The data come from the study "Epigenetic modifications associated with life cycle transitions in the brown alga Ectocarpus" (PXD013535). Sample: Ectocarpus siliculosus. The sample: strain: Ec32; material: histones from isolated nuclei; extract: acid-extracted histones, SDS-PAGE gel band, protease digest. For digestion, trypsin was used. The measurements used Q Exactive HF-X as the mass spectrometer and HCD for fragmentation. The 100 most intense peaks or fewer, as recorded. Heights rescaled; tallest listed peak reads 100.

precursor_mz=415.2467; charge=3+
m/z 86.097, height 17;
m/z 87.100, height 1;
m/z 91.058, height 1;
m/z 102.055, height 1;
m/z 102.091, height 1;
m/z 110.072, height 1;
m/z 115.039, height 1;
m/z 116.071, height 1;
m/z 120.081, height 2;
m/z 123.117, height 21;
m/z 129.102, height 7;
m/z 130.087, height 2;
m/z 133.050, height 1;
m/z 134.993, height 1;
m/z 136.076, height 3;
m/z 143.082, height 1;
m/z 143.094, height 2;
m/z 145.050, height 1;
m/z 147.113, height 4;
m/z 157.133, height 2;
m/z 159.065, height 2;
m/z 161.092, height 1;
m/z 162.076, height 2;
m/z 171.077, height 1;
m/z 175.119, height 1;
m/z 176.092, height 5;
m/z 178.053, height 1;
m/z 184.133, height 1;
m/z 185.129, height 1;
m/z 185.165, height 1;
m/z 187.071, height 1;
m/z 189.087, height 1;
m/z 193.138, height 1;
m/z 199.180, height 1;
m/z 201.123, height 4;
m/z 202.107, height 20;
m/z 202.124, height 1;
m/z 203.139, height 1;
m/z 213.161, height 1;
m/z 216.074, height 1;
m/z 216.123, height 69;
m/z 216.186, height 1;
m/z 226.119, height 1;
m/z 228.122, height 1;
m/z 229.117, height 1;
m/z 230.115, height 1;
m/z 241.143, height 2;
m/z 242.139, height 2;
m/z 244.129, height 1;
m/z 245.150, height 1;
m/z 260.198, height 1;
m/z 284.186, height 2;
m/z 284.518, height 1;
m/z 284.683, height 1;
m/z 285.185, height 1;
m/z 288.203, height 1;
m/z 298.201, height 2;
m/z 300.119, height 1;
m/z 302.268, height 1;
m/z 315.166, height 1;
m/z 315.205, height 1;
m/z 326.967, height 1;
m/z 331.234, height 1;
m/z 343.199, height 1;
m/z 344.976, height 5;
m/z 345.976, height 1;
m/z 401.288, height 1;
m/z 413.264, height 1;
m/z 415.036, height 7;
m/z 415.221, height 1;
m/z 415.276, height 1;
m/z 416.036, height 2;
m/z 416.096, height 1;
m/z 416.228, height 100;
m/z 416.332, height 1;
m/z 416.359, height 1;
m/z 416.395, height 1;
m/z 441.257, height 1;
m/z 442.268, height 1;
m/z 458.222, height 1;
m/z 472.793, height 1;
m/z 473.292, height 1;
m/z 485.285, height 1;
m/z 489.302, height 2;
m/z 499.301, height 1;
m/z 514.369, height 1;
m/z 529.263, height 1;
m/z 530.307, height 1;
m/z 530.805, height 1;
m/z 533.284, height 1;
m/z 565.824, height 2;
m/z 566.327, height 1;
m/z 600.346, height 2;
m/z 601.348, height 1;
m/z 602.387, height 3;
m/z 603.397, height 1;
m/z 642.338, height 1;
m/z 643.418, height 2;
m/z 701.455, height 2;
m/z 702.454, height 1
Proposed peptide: IADDKVLSAAIK
Match probability: 0.99
Modified residues: none
Molecular formula: C55H98N14O18
Calculated mass: 1242.7184 Da
Bond coverage: 9 of 11
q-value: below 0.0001
Measured neutral mass: 1242.718 Da
Stretches of unproven order: D4-K5, S8-A9
Peaks accounted for: 147.113 = y1+, 260.198 = y2+, 331.234 = y3+, 489.302 = y5+, 602.387 = y6+, 701.455 = y7+, 472.793 = y9++, 530.307 = y10++, 565.824 = y11++, 185.129 = b2+, 129.102 = y1-H2O+, 130.087 = y1-NH3+, 157.133 = a2+, 86.097 = imm. L/I, 87.100 = imm. L/I isotope, 473.292 = y9++ isotope, 530.805 = y10++ isotope, 566.327 = y11++ isotope, 702.454 = y7+ isotope